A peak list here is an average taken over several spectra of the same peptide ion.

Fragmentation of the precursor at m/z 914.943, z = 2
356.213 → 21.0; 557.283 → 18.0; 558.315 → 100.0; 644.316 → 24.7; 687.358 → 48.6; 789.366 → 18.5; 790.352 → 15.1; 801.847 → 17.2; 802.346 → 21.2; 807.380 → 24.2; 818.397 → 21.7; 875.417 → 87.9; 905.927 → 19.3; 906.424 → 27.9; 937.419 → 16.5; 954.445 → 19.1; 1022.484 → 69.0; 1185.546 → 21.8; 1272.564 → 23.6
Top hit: LLESNSYFGMEPSQVK (confident, 99%)
PTMs: none; Formula: C81H125N19O27S; Matched intensity: 100%; Bonds covered: 9 of 15; Order not shown by the fragments: S4-N5, P12-K16
Fragment matches: b3 (356.21) | b5 (557.28) | y5 (558.32) | b6 (644.32) | y6 (687.36) | b7-H2O (789.37) | b7-NH3 (790.35) | y14^2 (801.85) | y14^2 13C (802.35) | b7 (807.38) | y7 (818.40) | y8 (875.42) | prec-H2O^2 (905.93) | prec-NH3^2 (906.42) | b8-NH3 (937.42) | b8 (954.45) | y9 (1022.48) | y10 (1185.55) | y11 (1272.56)

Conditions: The material is from Zea mays. MS/MS fragmentation: CID.